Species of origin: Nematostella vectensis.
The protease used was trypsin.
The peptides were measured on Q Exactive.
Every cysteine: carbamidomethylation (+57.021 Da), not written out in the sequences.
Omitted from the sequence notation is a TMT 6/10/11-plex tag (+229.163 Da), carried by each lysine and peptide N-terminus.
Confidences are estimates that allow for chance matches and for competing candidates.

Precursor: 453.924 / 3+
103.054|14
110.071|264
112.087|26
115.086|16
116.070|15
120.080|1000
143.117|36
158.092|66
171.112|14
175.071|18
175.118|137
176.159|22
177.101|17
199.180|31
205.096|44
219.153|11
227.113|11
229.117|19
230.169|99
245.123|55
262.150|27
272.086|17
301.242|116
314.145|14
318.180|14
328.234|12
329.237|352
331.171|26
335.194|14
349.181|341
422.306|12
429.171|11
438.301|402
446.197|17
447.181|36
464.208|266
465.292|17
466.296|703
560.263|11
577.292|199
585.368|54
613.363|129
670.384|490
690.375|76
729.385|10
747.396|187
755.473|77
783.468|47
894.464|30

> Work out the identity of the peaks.
175.12: y1 +R
262.15: y2 +S
349.18: y3 +S
464.21: y4 +D
577.29: y5 +I
690.38: y6 +L
747.40: y7 +G
894.46: y8 +F
329.24: b1 +V
466.30: b2 +H
613.36: b3 +F
670.38: b4 +G
783.47: b5 +L
158.09: y1-NH3
245.12: y2-NH3
331.17: y3-H2O
446.20: y4-H2O
447.18: y4-NH3
560.26: y5-NH3
729.39: y7-H2O
301.24: a1
438.30: a2
585.37: a3
755.47: a5
143.12: int. GL-CO
171.11: int. GL
175.07: int. SS
177.10: int. FG-CO
205.10: int. FG
229.12: int. ID
318.18: int. FGL
110.07: Imm-H
112.09: Imm-R-NH3
120.08: Imm-F
230.17: cleaved tag

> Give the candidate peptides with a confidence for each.
VHFGLIDSSR [confident]

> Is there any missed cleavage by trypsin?
None present.

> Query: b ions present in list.
b1, b2, b3, b4 and b5.